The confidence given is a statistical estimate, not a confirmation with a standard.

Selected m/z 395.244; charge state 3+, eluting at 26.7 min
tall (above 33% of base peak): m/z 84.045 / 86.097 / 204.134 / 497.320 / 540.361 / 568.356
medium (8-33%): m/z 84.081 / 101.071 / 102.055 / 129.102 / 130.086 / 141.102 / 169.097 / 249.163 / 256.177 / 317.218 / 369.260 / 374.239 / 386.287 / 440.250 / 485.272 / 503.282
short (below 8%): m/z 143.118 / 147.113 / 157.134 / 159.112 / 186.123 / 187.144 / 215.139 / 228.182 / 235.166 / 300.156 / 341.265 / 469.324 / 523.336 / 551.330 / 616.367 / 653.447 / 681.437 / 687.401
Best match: RVLQALE[Carbamidomethyl]GLK
Confidence: 35%
Next best: RVLQALEGLK[Carbamidomethyl] - 25%; something else - 40%
Peak assignments (best match):
84.045	imm Q-NH3
84.081	imm K-NH3
86.097	imm L/I
101.071	imm Q
129.102	y1-H2O
130.086	y1-NH3
147.113	y1
159.112	y3^2+
228.182	a2
249.163	b4^2+
256.177	b2
300.156	internal-LE[Carbamidomethyl]
317.218	y3
341.265	a3
369.260	b3
469.324	a4
485.272	y4-H2O
497.320	b4
503.282	y4
540.361	a5
551.330	b5-NH3
568.356	b5
616.367	y5
653.447	a6
681.437	b6
687.401	y6

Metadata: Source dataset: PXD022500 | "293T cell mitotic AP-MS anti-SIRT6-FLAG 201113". The sample derives from Homo sapiens. Experimental condition: strain: HEK293T; material: cells; treatment: paclitaxel (mitotic arrest); time: mitosis; medium: DMEM with 10% fetal bovine serum; extract: anti-FLAG immunoprecipitation, in-gel digest. Proteolysis: trypsin. The instrument in this experiment was Q Exactive HF; ions were fragmented by HCD.